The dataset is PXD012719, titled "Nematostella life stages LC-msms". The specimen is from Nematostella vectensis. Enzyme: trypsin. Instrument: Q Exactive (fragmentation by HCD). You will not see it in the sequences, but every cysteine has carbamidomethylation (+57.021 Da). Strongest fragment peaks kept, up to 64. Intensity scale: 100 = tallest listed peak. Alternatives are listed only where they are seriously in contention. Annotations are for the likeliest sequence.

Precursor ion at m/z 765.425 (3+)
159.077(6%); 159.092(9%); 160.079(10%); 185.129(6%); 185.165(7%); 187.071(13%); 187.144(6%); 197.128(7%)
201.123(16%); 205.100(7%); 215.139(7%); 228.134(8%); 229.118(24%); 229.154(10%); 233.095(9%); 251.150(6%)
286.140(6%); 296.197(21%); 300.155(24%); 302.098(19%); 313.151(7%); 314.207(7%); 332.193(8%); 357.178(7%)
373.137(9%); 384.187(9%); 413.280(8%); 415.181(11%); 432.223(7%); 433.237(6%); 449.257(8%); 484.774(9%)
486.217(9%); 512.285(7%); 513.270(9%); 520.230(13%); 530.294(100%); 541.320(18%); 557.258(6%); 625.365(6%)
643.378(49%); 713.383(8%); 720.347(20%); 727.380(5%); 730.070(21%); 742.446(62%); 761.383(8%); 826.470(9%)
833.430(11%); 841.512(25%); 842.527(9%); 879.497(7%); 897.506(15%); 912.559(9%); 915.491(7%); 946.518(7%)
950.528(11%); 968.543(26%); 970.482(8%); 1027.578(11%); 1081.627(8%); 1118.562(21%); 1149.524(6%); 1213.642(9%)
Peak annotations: 332.193 y3 +NAK; 433.237 y4 +T; 530.294 y5 +P; 643.378 y6 +L; 742.446 y7 +V; 841.512 y8 +V; 912.559 y9 +A; 1027.578 y10 +D; 1213.642 y12 +DA; 215.139 b2 +LT; 314.207 b3 +V; 413.280 b4 +V; 713.383 b7 +QGD; 826.470 b8 +I; 897.506 b9 +A; 968.543 b10 +A; 1081.627 b11 +I; 201.123 y2-NH3; 512.285 y5-H2O; 513.270 y5-NH3; 625.365 y6-H2O; 197.128 b2-H2O; 296.197 b3-H2O; 879.497 b9-H2O; 950.528 b10-H2O; 187.144 a2; 159.077 DA-CO internal; 185.129 IA internal; 187.071 DA internal; 228.134 VQ internal; 229.118 DI internal; 286.140 GDI internal; 300.155 DIA internal; 302.098 DAD internal; 313.151 PTN internal; 357.178 GDIA internal; 373.137 DADA internal; 384.187 PTNA internal; 415.181 IDAD internal
Putative peptide: LTVVQGDIAAIDADAVVLPTNAK
Confidence in the match: 99%
Elemental formula: C101H172N26O34; Cleavages seen: 16 of 22; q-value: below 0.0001; Source protein: Macro domain-containing protein (NEMVEDRAFT_v1g201589, A7RST0); Organism: Nematostella vectensis; Stretches of unproven order: L1-T2, Q5-D7, D12-A13, N21-K23